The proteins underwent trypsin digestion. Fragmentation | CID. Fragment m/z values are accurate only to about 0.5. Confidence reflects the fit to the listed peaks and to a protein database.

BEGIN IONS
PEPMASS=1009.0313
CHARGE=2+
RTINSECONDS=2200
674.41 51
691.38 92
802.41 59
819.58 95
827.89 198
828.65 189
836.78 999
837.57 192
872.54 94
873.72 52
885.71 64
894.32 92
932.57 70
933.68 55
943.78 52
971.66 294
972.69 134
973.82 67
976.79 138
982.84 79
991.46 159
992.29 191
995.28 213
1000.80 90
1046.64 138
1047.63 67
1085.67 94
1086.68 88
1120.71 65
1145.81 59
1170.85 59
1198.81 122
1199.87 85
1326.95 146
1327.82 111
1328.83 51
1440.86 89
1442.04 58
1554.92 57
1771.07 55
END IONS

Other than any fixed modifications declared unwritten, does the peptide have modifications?
Nope.

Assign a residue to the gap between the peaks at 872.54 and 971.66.
Gap of 99.12 observed, consistent with residue mass 99.07 for valine (V).

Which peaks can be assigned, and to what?
y6-NH3: 674.41
y6: 691.38
y7-NH3: 802.41
y7: 819.58
y15²⁺: 836.78
b8: 872.54
b8 iso1: 873.72
y16²⁺: 894.32
y8: 932.57
b9: 971.66
b9 iso1: 972.69
y9: 1046.64
y9 iso1: 1047.63
b10: 1085.67
y10: 1145.81
a11: 1170.85
b11: 1198.81
b11 iso1: 1199.87
b12: 1326.95
b13: 1440.86
b13 iso1: 1442.04
b14: 1554.92

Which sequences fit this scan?
1) MVDGIRSLVNLQNNSQTK, probability 99%